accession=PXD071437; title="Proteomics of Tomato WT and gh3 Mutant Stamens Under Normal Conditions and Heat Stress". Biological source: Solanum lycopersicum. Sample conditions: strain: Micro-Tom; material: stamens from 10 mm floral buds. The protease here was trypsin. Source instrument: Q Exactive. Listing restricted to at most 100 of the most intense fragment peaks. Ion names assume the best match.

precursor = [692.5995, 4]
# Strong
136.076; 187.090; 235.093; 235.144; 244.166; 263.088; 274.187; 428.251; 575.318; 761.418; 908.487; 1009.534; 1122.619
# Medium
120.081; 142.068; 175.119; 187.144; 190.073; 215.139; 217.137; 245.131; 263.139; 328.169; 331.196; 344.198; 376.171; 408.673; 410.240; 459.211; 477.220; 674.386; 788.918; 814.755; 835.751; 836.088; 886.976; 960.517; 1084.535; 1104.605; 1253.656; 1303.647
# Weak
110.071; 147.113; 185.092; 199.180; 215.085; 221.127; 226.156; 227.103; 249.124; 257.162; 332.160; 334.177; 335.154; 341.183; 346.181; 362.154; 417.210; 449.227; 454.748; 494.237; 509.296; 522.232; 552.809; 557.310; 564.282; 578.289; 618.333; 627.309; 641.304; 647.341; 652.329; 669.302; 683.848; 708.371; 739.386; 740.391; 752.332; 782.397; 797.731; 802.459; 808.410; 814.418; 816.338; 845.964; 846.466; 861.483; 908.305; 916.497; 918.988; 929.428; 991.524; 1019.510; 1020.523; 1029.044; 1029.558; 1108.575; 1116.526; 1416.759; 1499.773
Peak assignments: 175.119 y1, 274.187 y2, 861.483 y7, 509.296 y8(2+), 740.391 y11(2+), 788.918 y12(2+), 835.751 y20(3+), 263.139 b2, 257.162 y2-17, 245.131 b2-18, 235.144 a2, 110.071 H immonium, 120.081 F immonium, 136.076 Y immonium, 836.088 y20(3+) M+1
Best match: VYPEGTHFM(+15.99)IPWFERPVIYDVR (confidence 0.90)
Chemical formula: C132H187N31O33S
Intensity explained: 20%
Cleavages seen: 7 of 21
Source protein: Band 7 domain-containing protein (A0A3Q7IB34)
Organism: Solanum lycopersicum